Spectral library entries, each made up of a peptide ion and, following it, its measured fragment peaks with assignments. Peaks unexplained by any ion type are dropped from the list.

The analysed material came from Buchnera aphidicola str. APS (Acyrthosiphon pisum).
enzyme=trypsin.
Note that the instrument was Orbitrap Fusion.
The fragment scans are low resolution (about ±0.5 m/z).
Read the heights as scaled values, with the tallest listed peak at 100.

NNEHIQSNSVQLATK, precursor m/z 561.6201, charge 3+
129.09 84 y1-H2O
147.11 78 y1
248.26 31 y2 or b4(2+)
432.34 43 y4
468.89 100 b8(2+)
478.18 19 b4-NH3
495.38 20 b4
512.80 19 b9(2+)
608.40 21 b5
659.45 26 y6
736.39 31 b6
746.47 29 y7
Reliability: very strong, 99%

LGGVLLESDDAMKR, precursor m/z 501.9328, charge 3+
143.08 47 a2
157.07 30 y1-H2O
171.14 83 b2
175.07 64 y1
228.16 98 b3
286.15 28 y2-NH3
327.27 51 b4
440.38 22 b5
467.33 29 y8-H2O(2+)
505.36 30 y4
532.69 30 y9(2+)
589.53 40 y10(2+)
603.34 24 y5-NH3
735.48 23 y6
822.50 62 y7
823.45 23 y7+i
951.50 100 y8
952.46 42 y8+i
1064.56 41 y9
Reliability: very strong, 99%

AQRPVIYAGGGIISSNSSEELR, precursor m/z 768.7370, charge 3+
136.03 28 immonium Y
175.11 28 y1
288.24 17 y2
328.29 16 a3
356.33 12 b3
417.37 18 y3
507.24 14 b10(2+)
535.80 23 b11(2+)
633.24 16 y5
665.53 27 b6
720.28 24 y6
828.61 24 b7
829.63 12 b7+i
834.48 26 y7
899.68 12 b8
921.46 55 y8
922.41 17 y8+i
1008.58 94 y9
1009.56 32 y9+i
1070.61 100 b11
1071.76 42 b11+i
1121.56 70 y10
1122.60 24 y10+i
1183.75 40 b12
1184.76 28 b12+i
Reliability: very strong, 99%